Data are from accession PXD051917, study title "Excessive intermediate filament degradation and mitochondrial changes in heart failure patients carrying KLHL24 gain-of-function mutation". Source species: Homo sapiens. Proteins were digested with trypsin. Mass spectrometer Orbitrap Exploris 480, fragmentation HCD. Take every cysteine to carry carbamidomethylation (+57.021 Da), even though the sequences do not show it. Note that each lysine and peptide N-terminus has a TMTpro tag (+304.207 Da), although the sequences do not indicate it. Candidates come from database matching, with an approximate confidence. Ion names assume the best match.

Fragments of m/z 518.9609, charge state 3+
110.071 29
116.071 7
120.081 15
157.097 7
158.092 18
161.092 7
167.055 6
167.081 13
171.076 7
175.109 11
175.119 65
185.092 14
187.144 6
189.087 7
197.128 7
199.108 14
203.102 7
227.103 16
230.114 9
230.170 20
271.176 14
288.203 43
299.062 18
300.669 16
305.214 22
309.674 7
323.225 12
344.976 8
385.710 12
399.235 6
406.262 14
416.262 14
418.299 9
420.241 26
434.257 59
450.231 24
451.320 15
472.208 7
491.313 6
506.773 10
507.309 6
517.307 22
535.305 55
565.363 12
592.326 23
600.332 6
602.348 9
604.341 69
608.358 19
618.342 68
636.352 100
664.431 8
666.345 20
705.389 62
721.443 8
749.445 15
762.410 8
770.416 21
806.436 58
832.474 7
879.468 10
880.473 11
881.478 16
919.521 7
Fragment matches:
y1 175.119
y2 288.203
y3 416.262
y4 517.307
y5 604.341
y6 705.389
y7 806.436
y8 919.521
b1 434.257
b2 535.305
b3 636.352
y1-NH3 158.092
y2-NH3 271.176
y3-NH3 399.235
b3-H2O 618.342
b5-H2O 832.474
a1 406.262
a2 507.309
a3 608.358
int TS-CO 161.092
int TS-H2O 171.076
int TT-CO 175.109
int TT-H2O 185.092
int TS 189.087
int TT 203.102
int TQ 230.114
tag ion 305.214
Peptide call: ETTLTTSTQIR (99%)
Chemical formula: C59[13C]7H116N16[15N]2O24 | Theoretical neutral mass: 1553.8585 Da | Share of listed intensity explained: 62% | Protein: Titin (TTN, Q8WZ42) | Protein positions: 361-371 | Measured neutral mass: 1553.861 Da | Stretches of unproven order: none